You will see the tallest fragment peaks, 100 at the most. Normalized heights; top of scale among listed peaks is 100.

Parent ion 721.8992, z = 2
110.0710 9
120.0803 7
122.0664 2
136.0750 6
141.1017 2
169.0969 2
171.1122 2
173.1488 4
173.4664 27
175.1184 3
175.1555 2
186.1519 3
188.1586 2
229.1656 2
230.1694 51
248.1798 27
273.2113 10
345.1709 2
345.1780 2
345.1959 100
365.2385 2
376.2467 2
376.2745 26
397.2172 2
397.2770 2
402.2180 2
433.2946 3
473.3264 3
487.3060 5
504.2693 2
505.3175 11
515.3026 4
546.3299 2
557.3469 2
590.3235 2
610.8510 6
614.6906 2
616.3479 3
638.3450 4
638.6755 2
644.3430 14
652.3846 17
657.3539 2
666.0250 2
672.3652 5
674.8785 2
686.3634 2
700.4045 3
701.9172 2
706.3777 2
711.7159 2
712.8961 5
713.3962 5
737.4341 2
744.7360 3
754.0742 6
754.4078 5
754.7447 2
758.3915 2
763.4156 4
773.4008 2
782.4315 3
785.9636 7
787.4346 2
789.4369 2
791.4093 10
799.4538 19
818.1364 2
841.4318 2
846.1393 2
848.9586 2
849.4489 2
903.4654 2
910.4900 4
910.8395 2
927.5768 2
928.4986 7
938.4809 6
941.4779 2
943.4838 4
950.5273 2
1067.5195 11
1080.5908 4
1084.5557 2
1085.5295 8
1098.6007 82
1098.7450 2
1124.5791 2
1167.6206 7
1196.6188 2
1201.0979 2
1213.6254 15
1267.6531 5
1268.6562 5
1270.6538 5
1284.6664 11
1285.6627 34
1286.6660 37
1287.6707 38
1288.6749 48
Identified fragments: y1+ 376.27, y2+ 505.32, y3+ 652.38, y4+ 799.45, y5+ 928.50, y7+ 1098.60, b1+ 345.20, b2+ 402.22, b3+ 515.30, b4+ 644.34, b5+ 791.41, b6+ 938.48, b7+ 1067.52, y4-NH3+ 782.43, y5-H2O+ 910.49, y7-H2O+ 1080.59, b5-H2O+ 773.40, a3+ 487.31, a4+ 616.35, a5+ 763.42, precursor-H2O++ 712.90, int GL 171.11, imm F 120.08, intact tag 230.17, precursor-H2O++ M+1 713.40
Best hit: (tmt)-N(deam)GLEFFEK(tmt)
Estimated confidence: very strong
Formula: C62[13C]8H105N11[15N]2O19; Intensity explained: 48%; Bond coverage: 7 of 7; Organism: Chaetomium thermophilum; Neutral mass: 1441.784 Da

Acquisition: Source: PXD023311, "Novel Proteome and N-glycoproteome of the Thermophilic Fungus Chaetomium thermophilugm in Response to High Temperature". Organism(s): Thermochaetoides thermophila. Recorded for this sample: strain: CGMCC 3.17990; material: mycelium; medium: CCM medium; time: 3 days growth; temperature: 30, 50 and 55 °C mixed in one TMT set; fraction: 11. Digested with trypsin. Instrument: Q Exactive Plus; fragmentation: HCD.